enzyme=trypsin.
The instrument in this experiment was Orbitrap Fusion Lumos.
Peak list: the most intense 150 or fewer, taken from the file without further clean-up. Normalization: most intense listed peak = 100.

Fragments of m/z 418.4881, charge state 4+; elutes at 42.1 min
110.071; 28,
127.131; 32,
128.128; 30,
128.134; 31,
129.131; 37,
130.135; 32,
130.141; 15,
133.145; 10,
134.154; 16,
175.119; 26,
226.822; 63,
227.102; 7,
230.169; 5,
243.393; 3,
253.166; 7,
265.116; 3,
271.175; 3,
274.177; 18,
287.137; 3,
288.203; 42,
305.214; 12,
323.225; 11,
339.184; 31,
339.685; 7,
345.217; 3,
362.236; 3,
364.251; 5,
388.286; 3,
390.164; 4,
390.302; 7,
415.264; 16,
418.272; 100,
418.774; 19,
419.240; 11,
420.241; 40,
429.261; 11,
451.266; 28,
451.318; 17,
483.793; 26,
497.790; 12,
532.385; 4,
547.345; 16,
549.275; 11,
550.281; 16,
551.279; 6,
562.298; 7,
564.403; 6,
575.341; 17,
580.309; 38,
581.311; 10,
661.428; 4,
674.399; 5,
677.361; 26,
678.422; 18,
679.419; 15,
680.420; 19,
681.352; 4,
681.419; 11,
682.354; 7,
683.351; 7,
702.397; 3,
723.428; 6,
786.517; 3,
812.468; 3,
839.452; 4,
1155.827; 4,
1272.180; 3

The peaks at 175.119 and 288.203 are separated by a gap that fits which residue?
Subtraction gives 113.084, which matches the residue mass of leucine or isoleucine (L/I) (113.084).

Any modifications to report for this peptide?
Yes. Reportable: a TMTpro tag on the N-terminus.

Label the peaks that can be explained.
288.203 y2, 420.241 b1, 580.309 y4, 129.131 reporter ion, 127.131 reporter ion, 130.135 reporter ion, 128.134 reporter ion, 339.184 y5²⁺, 128.128 reporter ion, 110.071 H immonium, 451.266 y3, 677.361 y5, 175.119 y1, 134.154 reporter ion, 130.141 reporter ion, 497.790 b6²⁺, 305.214 cleaved tag, 429.261 b5²⁺, 133.145 reporter ion, 581.311 y4 iso1, 339.685 y5²⁺ iso1, 227.102 int PE, 562.298 y4-H2O, 661.428 a3, 390.164 int PEY, 345.217 b3²⁺, 271.175 y2-NH3

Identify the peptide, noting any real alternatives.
{"[TMTpro]-DLRPAHPEYIR": "99%"}